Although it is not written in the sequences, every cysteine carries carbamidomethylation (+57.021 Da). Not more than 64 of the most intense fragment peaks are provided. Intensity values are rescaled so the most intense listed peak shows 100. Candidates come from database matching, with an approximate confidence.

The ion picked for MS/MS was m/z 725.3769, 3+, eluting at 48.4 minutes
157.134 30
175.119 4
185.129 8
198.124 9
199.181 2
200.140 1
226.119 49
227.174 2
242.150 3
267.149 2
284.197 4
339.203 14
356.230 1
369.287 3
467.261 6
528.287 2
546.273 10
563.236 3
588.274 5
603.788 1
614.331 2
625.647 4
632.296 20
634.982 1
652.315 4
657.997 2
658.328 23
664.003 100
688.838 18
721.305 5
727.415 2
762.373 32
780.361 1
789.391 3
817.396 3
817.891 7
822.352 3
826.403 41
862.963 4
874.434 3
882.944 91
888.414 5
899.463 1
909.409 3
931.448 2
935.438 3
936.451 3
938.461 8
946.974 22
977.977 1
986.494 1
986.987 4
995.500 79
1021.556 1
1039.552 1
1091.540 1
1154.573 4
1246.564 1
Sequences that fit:
  AIPQLQFLGDRLTGTGGCNR, probability 0.99
Molecular formula: C92H152N30O29S | Theoretical neutral mass: 2173.1062 Da | Error: +1.2 ppm | Intensity explained: 87% | Backbone bonds with an ion: 14 of 19 | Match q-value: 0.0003 | Protein: Slr0841 protein (slr0841, Q55426) | Residues: 192-211 | Organism: Synechocystis sp. | Stretches of unproven order: A1-I2, G14-T15, G16-N19
Ion assignments: 157.134 = a2, 175.119 = y1, 185.129 = b2, 198.124 = PQ-CO internal, 226.119 = PQ internal, 242.150 = QL internal, 339.203 = IPQ internal, 467.261 = PQLQ internal, 546.273 = y10++, 563.236 = y5, 603.788 = y11++, 614.331 = PQLQF internal, 632.296 = y12++, 664.003 = y18+++, 688.838 = y13++, 721.305 = y7, 727.415 = b13++, 762.373 = y14++, 817.396 = y15-H2O++, 817.891 = y15-NH3++, 822.352 = y8, 826.403 = y15++, 874.434 = y16-NH3++, 882.944 = y16++, 935.438 = y9, 938.461 = y17-NH3++, 946.974 = y17++, 986.494 = y18-H2O++, 986.987 = y18-NH3++, 995.500 = y18++, 1091.540 = y10, 1246.564 = y12-NH3

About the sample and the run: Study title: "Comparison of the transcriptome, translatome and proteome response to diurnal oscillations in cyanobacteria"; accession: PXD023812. Organism(s): Synechocystis sp. PCC 6803 substr. GT-I. The study asks why oscillating transcription under day-night cycles does not translate into oscillating protein levels in cyanobacteria. Synechocystis sp. PCC 6803 was grown in a turbidostat photobioreactor under an artificial sinusoidal day-night light regime and sampled at five diurnal time points in duplicate. The runs are the shotgun proteomics layer of a transcriptome, translatome and proteome comparison. Experimental condition: strain: PCC 6803 substrain GT-I; material: cells; medium: BG-11; setting: turbidostat photobioreactor, artificial day-night light regime, 7% CO2. The digestion used trypsin. The mass spectrometer used was Q Exactive HF, with HCD as the fragmentation method.